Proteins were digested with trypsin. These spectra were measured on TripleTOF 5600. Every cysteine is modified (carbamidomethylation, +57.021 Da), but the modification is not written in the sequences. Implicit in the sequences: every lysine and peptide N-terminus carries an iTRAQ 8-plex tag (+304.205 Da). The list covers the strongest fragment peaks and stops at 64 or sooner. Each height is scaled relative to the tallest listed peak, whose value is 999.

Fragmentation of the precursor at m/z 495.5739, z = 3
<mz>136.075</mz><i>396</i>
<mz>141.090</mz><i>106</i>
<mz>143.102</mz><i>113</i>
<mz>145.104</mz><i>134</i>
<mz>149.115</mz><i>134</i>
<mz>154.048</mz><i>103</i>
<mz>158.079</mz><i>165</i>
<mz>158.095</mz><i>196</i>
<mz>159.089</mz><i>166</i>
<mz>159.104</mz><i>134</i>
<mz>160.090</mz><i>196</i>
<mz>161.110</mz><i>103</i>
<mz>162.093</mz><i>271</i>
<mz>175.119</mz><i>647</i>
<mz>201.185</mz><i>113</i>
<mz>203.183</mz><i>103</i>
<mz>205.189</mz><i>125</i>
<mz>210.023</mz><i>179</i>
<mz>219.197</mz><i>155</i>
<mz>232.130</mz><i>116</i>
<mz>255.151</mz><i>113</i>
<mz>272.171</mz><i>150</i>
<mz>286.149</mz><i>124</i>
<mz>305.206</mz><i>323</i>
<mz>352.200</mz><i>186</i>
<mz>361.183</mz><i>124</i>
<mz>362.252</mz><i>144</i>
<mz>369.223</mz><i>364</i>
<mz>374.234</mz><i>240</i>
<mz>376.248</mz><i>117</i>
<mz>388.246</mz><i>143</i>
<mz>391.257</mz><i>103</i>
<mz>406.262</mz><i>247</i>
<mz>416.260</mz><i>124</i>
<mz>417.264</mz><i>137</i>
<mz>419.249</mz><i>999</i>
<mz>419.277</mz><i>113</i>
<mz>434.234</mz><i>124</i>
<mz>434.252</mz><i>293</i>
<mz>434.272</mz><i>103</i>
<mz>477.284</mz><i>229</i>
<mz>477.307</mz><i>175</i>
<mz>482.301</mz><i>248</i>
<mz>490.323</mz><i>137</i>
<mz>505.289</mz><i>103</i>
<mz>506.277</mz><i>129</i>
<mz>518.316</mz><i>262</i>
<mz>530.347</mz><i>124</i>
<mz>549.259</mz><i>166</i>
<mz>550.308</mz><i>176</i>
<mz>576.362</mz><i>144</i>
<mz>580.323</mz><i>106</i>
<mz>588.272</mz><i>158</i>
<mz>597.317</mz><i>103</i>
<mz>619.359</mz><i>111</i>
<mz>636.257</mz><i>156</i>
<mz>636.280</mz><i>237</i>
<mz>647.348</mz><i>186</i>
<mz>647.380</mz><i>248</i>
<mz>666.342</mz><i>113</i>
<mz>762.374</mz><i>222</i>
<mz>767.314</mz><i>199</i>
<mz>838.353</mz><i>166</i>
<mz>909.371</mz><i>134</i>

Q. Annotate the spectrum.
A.
ion	m/z
y1-NH3	158.10
y1	175.12
y3	361.18
a1	391.26
b1	419.25
a2	490.32
b2	518.32
y6	636.28
y7	767.31
y8	838.35

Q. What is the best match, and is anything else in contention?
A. NVEAMSGMEGR (0.99)

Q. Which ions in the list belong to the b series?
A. b1 and b2.

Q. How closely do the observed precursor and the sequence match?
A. The mass error is -4.5 ppm, as the calculated m/z is 495.5761.

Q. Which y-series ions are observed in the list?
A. y1, y3, y6, y7 and y8.